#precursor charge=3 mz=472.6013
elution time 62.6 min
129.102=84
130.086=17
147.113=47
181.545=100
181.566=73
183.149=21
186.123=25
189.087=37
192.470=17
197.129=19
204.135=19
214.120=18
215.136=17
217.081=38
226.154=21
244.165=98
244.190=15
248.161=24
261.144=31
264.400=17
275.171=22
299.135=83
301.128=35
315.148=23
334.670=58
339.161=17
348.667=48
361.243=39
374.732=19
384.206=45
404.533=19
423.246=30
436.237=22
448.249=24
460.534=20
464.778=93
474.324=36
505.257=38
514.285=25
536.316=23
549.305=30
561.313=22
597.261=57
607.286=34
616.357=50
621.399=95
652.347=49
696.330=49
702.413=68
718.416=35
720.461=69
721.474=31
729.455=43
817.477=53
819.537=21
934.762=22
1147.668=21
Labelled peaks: y1-18 at 129.10, y1-17 at 130.09, y1 at 147.11, a2 at 189.09, b2 at 217.08, y2 at 248.16, b5^2 at 299.14, b6^2 at 348.67, y3 at 361.24, y4 at 474.32, y9^2 at 536.32, b5 at 597.26, y5 at 621.40, b6 at 696.33, y6 at 720.46, y7 at 819.54
Suggested sequence: SEKHDVVFLITK (prob. 99%)
Formula: C65H106N16O19
Calculated mass: 1414.7820 Da
Cleavages seen: 9 of 11
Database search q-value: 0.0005
Order not fixed by the main ion series: S1-E2, H4-D5

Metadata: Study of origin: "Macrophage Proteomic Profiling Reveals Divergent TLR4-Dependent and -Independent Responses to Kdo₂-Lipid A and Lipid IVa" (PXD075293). The sample was sourced from Mus musculus. Experimental condition: strain: immortalized bone-marrow-derived macrophages (iBMDM); material: cells; genotype: AOAH knockout; treatment: Pam3CSK4 priming then transfected Kdo2-lipid A (double stimulation); time: 6 h priming then 24 h transfection. Digestion of the proteins employed trypsin. Acquired on LTQ Orbitrap Elite with HCD.